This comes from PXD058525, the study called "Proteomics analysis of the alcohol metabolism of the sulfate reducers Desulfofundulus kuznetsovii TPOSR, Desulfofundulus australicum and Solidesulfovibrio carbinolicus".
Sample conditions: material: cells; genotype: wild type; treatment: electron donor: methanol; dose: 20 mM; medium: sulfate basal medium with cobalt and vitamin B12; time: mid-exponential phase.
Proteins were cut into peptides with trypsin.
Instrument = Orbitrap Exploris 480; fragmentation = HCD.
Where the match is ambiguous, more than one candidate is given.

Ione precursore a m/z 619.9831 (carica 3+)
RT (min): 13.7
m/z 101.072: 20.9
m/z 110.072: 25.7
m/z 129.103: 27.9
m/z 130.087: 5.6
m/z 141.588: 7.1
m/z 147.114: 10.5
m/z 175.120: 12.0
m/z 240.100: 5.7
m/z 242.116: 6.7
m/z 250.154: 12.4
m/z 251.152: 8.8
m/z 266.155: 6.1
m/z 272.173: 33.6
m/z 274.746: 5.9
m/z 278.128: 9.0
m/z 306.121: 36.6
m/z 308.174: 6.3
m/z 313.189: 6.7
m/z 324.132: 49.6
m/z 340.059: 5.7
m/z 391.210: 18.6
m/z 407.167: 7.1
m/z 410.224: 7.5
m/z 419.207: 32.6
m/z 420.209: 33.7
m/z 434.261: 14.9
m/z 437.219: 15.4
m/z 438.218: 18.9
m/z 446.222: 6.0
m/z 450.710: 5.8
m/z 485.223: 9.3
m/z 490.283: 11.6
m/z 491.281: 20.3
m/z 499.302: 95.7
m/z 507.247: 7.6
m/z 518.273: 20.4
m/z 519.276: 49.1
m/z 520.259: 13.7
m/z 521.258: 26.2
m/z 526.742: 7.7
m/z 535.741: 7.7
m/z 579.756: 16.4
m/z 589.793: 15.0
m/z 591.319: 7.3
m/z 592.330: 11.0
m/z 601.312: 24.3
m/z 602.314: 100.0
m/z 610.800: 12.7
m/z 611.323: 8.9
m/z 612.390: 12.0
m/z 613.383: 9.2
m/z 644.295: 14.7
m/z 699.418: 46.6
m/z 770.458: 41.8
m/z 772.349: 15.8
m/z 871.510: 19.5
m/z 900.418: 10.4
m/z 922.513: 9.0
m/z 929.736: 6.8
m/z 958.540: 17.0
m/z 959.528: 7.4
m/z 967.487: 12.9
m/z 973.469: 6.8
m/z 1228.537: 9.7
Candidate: KEQEEQQSTASLPVQR (confidence 99%)
Mods: none | Monoisotopic mass: 1856.9228 Da | Share of listed intensity explained: 30% | Cleavages seen: 9 of 15 | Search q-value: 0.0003 | Protein: Hsp20/alpha crystallin family protein (C3Y92_06030, A0A4V0YQM5) | Position in protein: 16-31 | Stretches of unproven order: K1-E5, P13-Q15
Peak identities:
m/z 101.072: 20.9 <immonium Q>
m/z 110.072: 25.7 <unknown>
m/z 129.103: 27.9 <unknown>
m/z 130.087: 5.6 <unknown>
m/z 141.588: 7.1 <unknown>
m/z 147.114: 10.5 <unknown>
m/z 175.120: 12.0 <y1>
m/z 240.100: 5.7 <unknown>
m/z 242.116: 6.7 <unknown>
m/z 250.154: 12.4 <y4++>
m/z 251.152: 8.8 <unknown>
m/z 266.155: 6.1 <unknown>
m/z 272.173: 33.6 <unknown>
m/z 274.746: 5.9 <unknown>
m/z 278.128: 9.0 <unknown>
m/z 306.121: 36.6 <unknown>
m/z 308.174: 6.3 <unknown>
m/z 313.189: 6.7 <unknown>
m/z 324.132: 49.6 <unknown>
m/z 340.059: 5.7 <unknown>
m/z 391.210: 18.6 <unknown>
m/z 407.167: 7.1 <unknown>
m/z 410.224: 7.5 <unknown>
m/z 419.207: 32.6 <unknown>
m/z 420.209: 33.7 <unknown>
m/z 434.261: 14.9 <unknown>
m/z 437.219: 15.4 <unknown>
m/z 438.218: 18.9 <unknown>
m/z 446.222: 6.0 <unknown>
m/z 450.710: 5.8 <b7++>
m/z 485.223: 9.3 <b8-H2O++>
m/z 490.283: 11.6 <unknown>
m/z 491.281: 20.3 <unknown>
m/z 499.302: 95.7 <y4>
m/z 507.247: 7.6 <unknown>
m/z 518.273: 20.4 <unknown>
m/z 519.276: 49.1 <unknown>
m/z 520.259: 13.7 <unknown>
m/z 521.258: 26.2 <unknown>
m/z 526.742: 7.7 <unknown>
m/z 535.741: 7.7 <b9-H2O++>
m/z 579.756: 16.4 <unknown>
m/z 589.793: 15.0 <unknown>
m/z 591.319: 7.3 <unknown>
m/z 592.330: 11.0 <unknown>
m/z 601.312: 24.3 <unknown>
m/z 602.314: 100.0 <unknown>
m/z 610.800: 12.7 <unknown>
m/z 611.323: 8.9 <unknown>
m/z 612.390: 12.0 <y5>
m/z 613.383: 9.2 <unknown>
m/z 644.295: 14.7 <b5>
m/z 699.418: 46.6 <y6>
m/z 770.458: 41.8 <y7>
m/z 772.349: 15.8 <b6>
m/z 871.510: 19.5 <y8>
m/z 900.418: 10.4 <b7>
m/z 922.513: 9.0 <unknown>
m/z 929.736: 6.8 <unknown>
m/z 958.540: 17.0 <y9>
m/z 959.528: 7.4 <unknown>
m/z 967.487: 12.9 <unknown>
m/z 973.469: 6.8 <unknown>
m/z 1228.537: 9.7 <b11-H2O>